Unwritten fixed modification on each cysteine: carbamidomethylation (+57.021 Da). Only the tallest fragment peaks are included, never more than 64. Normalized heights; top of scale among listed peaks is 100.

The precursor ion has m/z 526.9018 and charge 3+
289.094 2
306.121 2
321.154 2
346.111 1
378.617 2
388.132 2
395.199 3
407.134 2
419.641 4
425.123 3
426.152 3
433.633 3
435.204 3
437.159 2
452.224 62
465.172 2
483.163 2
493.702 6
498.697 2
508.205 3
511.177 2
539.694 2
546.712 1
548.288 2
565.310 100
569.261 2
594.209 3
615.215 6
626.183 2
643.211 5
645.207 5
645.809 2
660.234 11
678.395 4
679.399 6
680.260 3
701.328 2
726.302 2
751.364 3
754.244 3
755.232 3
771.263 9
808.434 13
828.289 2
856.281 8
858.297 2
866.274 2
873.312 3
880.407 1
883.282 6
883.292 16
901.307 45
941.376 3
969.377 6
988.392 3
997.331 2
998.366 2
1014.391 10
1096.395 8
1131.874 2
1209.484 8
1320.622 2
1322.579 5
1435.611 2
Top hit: not identified

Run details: The sample derives from Homo sapiens. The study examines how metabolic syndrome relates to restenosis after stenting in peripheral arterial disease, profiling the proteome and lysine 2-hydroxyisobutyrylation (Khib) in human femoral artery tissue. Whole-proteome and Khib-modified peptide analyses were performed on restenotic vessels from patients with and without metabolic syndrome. Peptides were produced with trypsin as the protease. MS used: timsTOF Pro. Fragment peaks have been charge-reduced to 1+ wherever their charge could be determined.